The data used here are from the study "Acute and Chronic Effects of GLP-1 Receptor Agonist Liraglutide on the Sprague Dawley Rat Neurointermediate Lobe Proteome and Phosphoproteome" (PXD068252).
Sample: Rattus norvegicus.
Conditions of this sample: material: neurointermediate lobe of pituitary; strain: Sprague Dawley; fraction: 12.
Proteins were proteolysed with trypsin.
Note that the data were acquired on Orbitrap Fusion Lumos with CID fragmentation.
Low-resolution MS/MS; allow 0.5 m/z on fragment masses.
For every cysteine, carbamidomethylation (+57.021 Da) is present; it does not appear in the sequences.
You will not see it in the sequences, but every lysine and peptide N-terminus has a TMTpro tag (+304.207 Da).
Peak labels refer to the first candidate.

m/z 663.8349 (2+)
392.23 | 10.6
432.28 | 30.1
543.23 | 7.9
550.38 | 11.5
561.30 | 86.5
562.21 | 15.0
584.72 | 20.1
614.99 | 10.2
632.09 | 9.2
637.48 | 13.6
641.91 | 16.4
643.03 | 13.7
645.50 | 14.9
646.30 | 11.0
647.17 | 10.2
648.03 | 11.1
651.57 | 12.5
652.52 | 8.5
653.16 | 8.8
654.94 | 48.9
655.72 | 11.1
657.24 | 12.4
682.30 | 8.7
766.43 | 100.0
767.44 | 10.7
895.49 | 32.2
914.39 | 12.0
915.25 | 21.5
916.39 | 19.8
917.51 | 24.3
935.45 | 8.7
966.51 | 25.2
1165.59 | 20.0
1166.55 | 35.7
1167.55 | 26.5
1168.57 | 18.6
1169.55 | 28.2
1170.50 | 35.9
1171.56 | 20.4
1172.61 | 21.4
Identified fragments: {"y3 +AWR": 432.28, "y4 +E": 561.30, "y8": 935.45, "b1 +S": 392.23, "b3 +SA": 550.38, "b5 +TD": 766.43, "b6 +E": 895.49, "b7 +A": 966.51, "y4-H2O": 543.23, "precursor-H2O++": 654.94, "y4 isotope": 562.21, "b5 isotope": 767.44}
Proposed sequence: SSATDEAWR
ID confidence: 99%
Modifications: only the fixed ones; Matched intensity: 45%; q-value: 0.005; Protein match: Nucleoporin 160 (Nup160, D3ZBL6); Residues: 1252-1260; Taxon: Rattus norvegicus; Observed mass: 1325.655 Da; Cleavage: one end was not made by the enzyme